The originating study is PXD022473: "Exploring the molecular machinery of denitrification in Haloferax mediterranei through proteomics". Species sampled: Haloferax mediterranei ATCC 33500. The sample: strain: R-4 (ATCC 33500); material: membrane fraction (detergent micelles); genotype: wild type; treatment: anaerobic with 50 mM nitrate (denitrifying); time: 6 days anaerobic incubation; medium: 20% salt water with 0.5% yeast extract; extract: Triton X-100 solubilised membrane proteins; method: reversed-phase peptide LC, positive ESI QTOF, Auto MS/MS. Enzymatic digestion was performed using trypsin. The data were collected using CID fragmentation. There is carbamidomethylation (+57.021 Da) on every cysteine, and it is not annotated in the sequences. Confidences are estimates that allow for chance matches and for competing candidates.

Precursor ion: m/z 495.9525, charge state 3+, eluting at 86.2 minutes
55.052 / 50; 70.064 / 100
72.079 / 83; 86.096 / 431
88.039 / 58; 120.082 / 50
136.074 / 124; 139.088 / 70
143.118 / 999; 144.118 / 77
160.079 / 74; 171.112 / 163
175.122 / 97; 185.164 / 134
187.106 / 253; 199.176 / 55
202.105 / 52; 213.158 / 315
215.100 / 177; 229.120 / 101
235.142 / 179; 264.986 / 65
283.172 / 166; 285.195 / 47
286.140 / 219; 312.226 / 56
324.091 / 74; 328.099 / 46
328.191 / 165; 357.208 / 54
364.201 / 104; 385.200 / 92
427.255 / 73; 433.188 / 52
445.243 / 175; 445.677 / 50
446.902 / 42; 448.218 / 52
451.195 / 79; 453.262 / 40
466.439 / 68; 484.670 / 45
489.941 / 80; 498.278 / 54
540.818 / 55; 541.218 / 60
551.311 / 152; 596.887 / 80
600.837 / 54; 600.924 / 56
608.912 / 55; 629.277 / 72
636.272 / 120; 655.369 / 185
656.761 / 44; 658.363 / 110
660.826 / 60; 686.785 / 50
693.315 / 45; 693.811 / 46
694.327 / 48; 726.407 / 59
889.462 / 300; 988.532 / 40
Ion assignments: 175.122: y1 +R | 655.369: y5 | 328.191: y5²⁺ | 726.407: y6 +A | 889.462: y7 +Y | 445.243: y7²⁺ | 988.532: y8 +V | 551.311: y9²⁺ +L | 600.837: y10²⁺ +V | 658.363: y11²⁺ +D | 171.112: b2 +GL | 286.140: b3 +D | 143.118: a2 | 489.941: p-H2O³⁺ | 185.164: int(VL-CO) | 213.158: int(VL) | 229.120: int(LD) | 312.226: int(VLV) | 427.255: int(DVLV) | 70.064: immonium P | 72.079: immonium V | 86.096: immonium L/I | 88.039: immonium D | 120.082: immonium F | 136.074: immonium Y
Putative peptide: GLDVLVYAPHFVR
Confidence in the match: 90%
Modified residues: none | Molecular formula: C71H108N18O17 | Monoisotopic mass: 1484.8140 Da | Mass error: +14.6 ppm | Matched intensity: 60% | Backbone bonds with an ion: 8 of 12 | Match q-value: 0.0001 | Stretches of unproven order: G1-L2, P9-V12